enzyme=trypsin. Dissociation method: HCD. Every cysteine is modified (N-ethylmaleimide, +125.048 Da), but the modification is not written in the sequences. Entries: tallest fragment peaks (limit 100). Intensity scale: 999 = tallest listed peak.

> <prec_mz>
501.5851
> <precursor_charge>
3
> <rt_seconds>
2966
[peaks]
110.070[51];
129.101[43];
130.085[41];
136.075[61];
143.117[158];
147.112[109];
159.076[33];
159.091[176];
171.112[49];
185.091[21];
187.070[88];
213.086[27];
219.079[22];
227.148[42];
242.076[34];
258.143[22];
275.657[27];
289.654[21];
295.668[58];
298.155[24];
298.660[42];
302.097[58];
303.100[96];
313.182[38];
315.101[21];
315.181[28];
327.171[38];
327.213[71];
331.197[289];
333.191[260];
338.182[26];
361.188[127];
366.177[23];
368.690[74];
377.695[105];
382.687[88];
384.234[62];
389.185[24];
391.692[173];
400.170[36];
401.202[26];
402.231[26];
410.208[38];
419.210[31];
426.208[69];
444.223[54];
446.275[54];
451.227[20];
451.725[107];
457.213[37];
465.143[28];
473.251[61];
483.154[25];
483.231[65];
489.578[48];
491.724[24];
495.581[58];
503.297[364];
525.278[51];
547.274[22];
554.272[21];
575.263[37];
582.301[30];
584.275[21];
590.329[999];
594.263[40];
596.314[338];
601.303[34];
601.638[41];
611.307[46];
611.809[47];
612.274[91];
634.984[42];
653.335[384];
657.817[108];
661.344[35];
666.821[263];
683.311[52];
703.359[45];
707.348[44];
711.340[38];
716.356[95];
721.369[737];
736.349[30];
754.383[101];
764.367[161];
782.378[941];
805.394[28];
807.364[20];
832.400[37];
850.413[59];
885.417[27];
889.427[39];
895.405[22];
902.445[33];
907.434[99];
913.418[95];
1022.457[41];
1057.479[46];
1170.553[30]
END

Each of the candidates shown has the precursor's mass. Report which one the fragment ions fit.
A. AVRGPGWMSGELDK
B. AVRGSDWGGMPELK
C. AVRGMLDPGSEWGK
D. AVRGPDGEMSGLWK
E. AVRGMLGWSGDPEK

(D)
Match counts for b and y ions: 8 for A, 6 for B, 7 for C, 26 for D and 7 for E.

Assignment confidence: near certain, 99%
Matched peaks:
- y1-H2O, 129.101
- y1-NH3, 130.085
- a2, 143.117
- y1, 147.112
- int GE-CO, 159.076
- imm(W), 159.091
- b2, 171.112
- int PD-CO, 185.091
- int GE, 187.070
- int PD, 213.086
- int MS, 219.079
- int SGL, 258.143
- b6-H2O^2, 289.654
- y5^2, 295.668
- b6^2, 298.660
- int DGE, 302.097
- y2-H2O, 315.181
- b7^2, 327.171
- b3, 327.213
- y2, 333.191
- y6^2, 361.188
- b8-H2O^2, 382.687
- b4, 384.234
- int MSGL, 389.185
- b8^2, 391.692
- int RGPD, 426.208
- int SGLW, 444.223
- y3, 446.275
- b9^2, 457.213
- b10-H2O^2, 491.724
- p-H2O^3, 495.581
- y4, 503.297
- y5, 590.329
- b6, 596.314
- b7, 653.335
- y12-H2O^2, 657.817
- y12^2, 666.821
- y6-H2O, 703.359
- y13-H2O^2, 707.348
- y13^2, 716.356
- y6, 721.369
- a8, 754.383
- b8-H2O, 764.367
- b8, 782.378
- y7-H2O, 832.400
- y7, 850.413
- a9, 885.417
- y8-H2O, 889.427
- b9-H2O, 895.405
- y8, 907.434
- b9, 913.418
- y9, 1022.457
- b11, 1057.479
- b12, 1170.553